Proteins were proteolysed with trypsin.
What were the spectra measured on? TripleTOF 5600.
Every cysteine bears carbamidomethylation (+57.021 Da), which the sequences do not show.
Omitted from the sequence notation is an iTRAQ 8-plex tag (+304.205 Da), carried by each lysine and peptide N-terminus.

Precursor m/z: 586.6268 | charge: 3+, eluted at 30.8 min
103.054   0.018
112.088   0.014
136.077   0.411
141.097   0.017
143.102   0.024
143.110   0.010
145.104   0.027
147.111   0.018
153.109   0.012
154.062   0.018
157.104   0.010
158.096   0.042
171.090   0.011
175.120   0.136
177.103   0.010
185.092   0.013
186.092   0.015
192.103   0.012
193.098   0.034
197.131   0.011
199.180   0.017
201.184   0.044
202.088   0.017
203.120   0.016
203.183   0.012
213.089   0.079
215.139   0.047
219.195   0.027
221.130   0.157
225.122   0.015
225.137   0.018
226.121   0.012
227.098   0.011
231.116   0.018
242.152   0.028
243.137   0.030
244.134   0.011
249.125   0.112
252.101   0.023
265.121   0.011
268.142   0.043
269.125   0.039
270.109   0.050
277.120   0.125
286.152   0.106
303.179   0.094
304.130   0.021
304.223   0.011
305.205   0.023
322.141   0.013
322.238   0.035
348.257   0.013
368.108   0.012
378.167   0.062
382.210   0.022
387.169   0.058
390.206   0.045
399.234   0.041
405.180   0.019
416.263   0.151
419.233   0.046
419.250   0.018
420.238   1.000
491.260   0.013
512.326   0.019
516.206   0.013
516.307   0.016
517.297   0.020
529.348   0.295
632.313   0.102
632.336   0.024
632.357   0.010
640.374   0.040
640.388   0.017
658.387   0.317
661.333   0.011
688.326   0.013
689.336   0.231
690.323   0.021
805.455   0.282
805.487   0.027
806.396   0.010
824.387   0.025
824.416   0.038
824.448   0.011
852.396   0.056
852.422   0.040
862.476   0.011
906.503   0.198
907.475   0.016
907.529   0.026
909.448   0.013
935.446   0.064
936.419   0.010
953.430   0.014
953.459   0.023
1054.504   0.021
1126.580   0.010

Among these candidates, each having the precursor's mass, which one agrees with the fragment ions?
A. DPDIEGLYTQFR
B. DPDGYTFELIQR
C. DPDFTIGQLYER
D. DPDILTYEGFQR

B.

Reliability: secure, 99%
Peak assignments:
112.088: imm R-NH3
136.077: imm Y
158.096: y1-NH3
175.120: y1
185.092: int. PD-CO
213.089: int. PD
215.139: int. EL-CO
221.130: int. TF-CO
225.122: int. EL-H2O
231.116: int. TF-H2O
242.152: int. IQ
243.137: int. EL
249.125: int. TF
265.121: int. YT
270.109: int. PDG
277.120: int. FE
286.152: y2-NH3
303.179: y2
304.130: int. GYT-H2O
322.141: int. GYT
378.167: int. TFE
390.206: int. FEL
399.234: y3-NH3
416.263: y3
420.238: b1
512.326: y4-NH3
517.297: b2
529.348: y4
632.313: b3
640.374: y5-H2O
658.387: y5
661.333: y11-NH3²⁺
689.336: b4
805.455: y6
824.416: a5
852.396: b5
906.503: y7
935.446: b6-H2O
953.459: b6
1126.580: y9